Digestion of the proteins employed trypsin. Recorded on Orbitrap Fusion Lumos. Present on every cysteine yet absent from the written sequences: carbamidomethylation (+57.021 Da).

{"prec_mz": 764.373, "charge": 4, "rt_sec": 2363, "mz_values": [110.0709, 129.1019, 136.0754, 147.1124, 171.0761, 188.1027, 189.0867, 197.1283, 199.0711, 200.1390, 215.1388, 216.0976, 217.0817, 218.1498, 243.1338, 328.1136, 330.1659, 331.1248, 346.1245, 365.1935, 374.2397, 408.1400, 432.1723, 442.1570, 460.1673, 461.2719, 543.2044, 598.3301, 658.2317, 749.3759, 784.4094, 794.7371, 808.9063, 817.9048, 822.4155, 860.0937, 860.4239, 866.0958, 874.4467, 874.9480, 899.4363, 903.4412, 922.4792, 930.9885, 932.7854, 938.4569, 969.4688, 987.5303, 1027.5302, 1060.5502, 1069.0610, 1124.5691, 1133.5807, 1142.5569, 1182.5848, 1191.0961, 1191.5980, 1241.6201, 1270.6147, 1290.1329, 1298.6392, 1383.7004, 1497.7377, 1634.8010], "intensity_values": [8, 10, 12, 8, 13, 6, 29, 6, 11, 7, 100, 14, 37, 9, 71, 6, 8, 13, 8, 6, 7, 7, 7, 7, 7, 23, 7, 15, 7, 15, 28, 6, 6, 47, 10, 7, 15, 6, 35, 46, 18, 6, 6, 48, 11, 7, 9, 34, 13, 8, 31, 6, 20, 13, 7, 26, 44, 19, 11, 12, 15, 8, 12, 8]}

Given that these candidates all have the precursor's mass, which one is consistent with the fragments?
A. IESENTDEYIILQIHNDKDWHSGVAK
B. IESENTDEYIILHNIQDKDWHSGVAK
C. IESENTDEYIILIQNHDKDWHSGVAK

B (IESENTDEYIILHNIQDKDWHSGVAK).

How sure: 99%
Identified fragments:
147.1124: y1
218.1498: y2
374.2397: y4
461.2719: y5
598.3301: y6
784.4094: y7
899.4363: y8
1027.5302: y9
1142.5569: y10
1270.6147: y11
1383.7004: y12
1497.7377: y13
749.3759: y13++
1634.8010: y14
817.9048: y14++
874.4467: y15++
930.9885: y16++
987.5303: y17++
1069.0610: y18++
1133.5807: y19++
1191.0961: y20++
1241.6201: y21++
1298.6392: y22++
866.0958: y22+++
243.1338: b2
330.1659: b3
129.1019: y1-H2O
200.1390: y2-H2O
808.9063: y14-H2O++
922.4792: y16-NH3++
1060.5502: y18-NH3++
1182.5848: y20-NH3++
1290.1329: y22-NH3++
215.1388: a2
188.1027: int NT-CO
189.0867: int ES-CO
199.0711: int ES-H2O
216.0976: int NT
217.0817: int ES
328.1136: int ESE-H2O
331.1248: int SEN
346.1245: int ESE
365.1935: int LHN
408.1400: int DEY
432.1723: int SENT
460.1673: int ESEN
110.0709: H immonium
136.0754: Y immonium
874.9480: y15++ M+1
1191.5980: y20++ M+1